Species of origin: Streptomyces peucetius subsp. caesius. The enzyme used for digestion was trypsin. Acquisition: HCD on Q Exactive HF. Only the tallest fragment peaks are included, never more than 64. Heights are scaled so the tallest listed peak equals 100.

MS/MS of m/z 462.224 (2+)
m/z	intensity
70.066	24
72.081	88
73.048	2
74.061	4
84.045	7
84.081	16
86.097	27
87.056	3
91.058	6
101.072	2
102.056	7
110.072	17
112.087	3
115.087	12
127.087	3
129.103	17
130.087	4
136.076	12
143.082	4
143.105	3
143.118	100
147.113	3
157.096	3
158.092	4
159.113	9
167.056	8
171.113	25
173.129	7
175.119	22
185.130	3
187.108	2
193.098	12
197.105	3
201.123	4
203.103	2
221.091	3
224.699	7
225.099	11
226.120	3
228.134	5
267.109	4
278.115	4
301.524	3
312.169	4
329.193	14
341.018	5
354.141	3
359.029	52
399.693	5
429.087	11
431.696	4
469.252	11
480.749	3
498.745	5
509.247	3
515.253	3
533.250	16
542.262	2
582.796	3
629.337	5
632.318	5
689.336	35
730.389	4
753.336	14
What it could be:
* AVGYGM[Oxidation]PGR [98%]
Calculated mass: 922.4331 Da; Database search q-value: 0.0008; Protein's organism: Streptomyces peucetius; Precursor neutral mass: 922.433 Da
Annotated peaks:
  70.07 imm P
  72.08 imm V
  112.09 imm R-NH3
  129.10 int. VG-CO
  136.08 imm Y
  143.12 a2
  157.10 int. VG
  158.09 y1-NH3
  171.11 b2
  175.12 y1
  193.10 int. GY-CO
  221.09 int. GY
  228.13 b3
  278.12 int. GYG
  312.17 y3-NH3
  329.19 y3
  469.25 y5-CH4SO
  533.25 y5
  632.32 y6-CH4SO
  689.34 y7-CH4SO
  753.34 y7